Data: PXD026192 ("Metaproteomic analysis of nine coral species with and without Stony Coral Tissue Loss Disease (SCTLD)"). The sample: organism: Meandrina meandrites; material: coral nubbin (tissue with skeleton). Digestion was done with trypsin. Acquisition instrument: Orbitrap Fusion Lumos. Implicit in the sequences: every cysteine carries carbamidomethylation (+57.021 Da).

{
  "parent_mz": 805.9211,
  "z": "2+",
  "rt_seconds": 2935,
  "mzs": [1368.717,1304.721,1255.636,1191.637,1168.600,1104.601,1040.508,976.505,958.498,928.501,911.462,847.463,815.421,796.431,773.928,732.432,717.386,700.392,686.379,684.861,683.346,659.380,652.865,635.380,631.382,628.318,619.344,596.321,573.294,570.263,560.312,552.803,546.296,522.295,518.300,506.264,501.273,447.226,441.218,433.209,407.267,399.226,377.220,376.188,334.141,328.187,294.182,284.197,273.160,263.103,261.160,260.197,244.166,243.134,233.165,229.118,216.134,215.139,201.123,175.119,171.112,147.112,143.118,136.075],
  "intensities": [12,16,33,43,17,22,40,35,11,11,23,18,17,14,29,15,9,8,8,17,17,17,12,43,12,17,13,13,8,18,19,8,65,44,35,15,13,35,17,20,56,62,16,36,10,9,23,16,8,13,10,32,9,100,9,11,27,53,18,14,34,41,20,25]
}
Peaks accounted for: y(1) (147.112); a(2) (215.139); b(2) (243.134); y(2) (294.182); y(3)-CH4SO (377.220); y(3) (441.218); y(7)-H2O++ (447.226); y(4)-CH4SO (506.264); y(4) (570.263); y(10)-CH4SO++ (596.321); y(5)-CH4SO (619.344); y(10)++ (628.318); y(11)-CH4SO++ (652.865); y(5) (683.346); y(11)++ (684.861); b(6) (700.392); y(6)-CH4SO (732.432); precursor-CH4SO++ (773.928); y(6) (796.431); b(7) (815.421); y(7)-CH4SO (847.463); y(7) (911.462); b(8) (928.501); y(8)-CH4SO (976.505); y(8) (1040.508); y(9)-CH4SO (1104.601); y(9) (1168.600); y(10)-CH4SO (1191.637); y(10) (1255.636); y(11)-CH4SO (1304.721); y(11) (1368.717)
Call: LELSKEDLLEM(ox)FK, firm, 99%
Modifications: oxidation on M11
Error: +0.2 ppm
Cleavages seen: 11 of 12
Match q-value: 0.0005
Observed mass: 1609.828 Da
Order taken from the database: L1-E2